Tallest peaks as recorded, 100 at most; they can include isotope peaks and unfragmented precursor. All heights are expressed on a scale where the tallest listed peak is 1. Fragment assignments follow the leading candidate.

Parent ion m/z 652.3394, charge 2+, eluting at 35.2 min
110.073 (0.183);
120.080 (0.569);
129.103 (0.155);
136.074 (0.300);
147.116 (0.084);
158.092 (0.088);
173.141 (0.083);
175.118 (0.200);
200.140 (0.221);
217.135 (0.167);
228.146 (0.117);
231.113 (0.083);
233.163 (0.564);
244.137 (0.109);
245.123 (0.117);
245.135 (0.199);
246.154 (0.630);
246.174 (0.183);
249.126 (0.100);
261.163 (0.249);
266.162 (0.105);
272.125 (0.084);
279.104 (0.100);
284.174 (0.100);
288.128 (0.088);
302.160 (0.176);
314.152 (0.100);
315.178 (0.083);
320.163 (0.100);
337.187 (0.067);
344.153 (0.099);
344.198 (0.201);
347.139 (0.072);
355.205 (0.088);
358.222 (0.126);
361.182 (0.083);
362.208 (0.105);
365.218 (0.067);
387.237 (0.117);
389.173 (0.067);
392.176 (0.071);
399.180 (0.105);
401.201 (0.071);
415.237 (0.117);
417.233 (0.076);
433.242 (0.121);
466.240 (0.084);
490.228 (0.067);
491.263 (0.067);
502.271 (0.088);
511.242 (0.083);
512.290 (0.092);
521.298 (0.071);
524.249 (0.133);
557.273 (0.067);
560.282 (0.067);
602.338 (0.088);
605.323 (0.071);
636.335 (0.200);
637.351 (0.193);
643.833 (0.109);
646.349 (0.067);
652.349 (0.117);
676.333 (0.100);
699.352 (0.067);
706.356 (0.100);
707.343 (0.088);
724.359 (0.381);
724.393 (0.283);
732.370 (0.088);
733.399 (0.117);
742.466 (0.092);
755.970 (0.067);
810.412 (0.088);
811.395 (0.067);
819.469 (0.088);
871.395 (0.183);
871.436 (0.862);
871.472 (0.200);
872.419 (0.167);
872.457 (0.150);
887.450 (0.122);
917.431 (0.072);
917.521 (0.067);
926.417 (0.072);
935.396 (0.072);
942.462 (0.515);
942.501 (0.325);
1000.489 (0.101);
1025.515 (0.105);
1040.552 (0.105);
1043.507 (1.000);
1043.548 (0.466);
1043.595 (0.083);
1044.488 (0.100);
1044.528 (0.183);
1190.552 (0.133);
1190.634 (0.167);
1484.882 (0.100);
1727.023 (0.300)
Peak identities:
y1 +R 175.118
y2 +A 246.154
y3 +D 361.182
y4 +Y 524.249
y6 +SL 724.359
y7 +F 871.436
y8 +A 942.462
y9 +T 1043.507
b2 +IF 261.163
b3 +T 362.208
b4 +A 433.242
y1-NH3 158.092
y2-H2O 228.146
y3-NH3 344.153
y6-H2O 706.356
y6-NH3 707.343
y9-H2O 1025.515
b3-H2O 344.198
b4-H2O 415.237
a2 233.163
precursor-NH3++ 643.833
int LYD 392.176
F immonium 120.080
Y immonium 136.074
Candidates, best first:
1) IFTAFSLYDAR (very strong)
PTMs: none
Monoisotopic mass: 1302.6608 Da
Error: +2.6 ppm
Intensity explained: 43%
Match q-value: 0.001
Order taken from the database: I1-F2, S6-L7

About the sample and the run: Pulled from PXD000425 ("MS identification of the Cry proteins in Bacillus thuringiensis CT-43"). The sample is from Bacillus thuringiensis. Peptides were produced with trypsin as the protease.